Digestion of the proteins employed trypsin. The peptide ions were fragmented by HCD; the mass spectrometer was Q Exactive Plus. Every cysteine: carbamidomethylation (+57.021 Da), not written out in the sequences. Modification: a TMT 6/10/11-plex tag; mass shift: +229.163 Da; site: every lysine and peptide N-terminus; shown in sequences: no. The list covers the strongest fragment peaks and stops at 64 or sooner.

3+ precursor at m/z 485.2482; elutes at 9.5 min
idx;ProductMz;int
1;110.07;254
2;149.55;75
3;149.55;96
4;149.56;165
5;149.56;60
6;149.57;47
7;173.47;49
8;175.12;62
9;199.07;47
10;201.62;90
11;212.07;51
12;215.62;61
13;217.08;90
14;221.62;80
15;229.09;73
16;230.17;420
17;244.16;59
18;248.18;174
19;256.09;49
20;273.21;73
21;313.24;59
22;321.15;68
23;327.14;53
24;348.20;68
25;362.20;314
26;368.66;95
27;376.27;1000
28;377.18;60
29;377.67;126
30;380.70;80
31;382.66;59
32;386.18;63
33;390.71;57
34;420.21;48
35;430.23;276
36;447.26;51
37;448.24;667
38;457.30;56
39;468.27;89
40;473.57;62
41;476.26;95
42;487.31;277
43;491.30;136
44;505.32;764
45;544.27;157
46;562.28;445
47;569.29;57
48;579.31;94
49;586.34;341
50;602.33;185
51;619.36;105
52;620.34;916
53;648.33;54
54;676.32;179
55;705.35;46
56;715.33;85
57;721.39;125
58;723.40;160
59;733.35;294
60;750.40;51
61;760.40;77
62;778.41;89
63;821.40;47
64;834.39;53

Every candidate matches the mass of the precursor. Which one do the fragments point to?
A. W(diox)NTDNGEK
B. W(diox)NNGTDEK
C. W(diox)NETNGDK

The answer is B. b and y ion matches: 4 for A, 10 for B and 4 for C.

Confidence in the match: fairly confident
Ion assignments: y1 (376.27) | y2 (505.32) | y3 (620.34) | y4 (721.39) | y5 (778.41) | b1 (448.24) | b2 (562.28) | b3 (676.32) | b4 (733.35) | b5 (834.39) | y2-H2O (487.31) | y2-H2O²⁺ (244.16) | y3-H2O (602.33) | y5-H2O (760.40) | y5-H2O²⁺ (380.70) | b2-H2O (544.27) | b4-H2O (715.33) | a3 (648.33) | a4 (705.35) | int TD-H2O (199.07) | int TD (217.08) | int NN (229.09) | whole tag (230.17)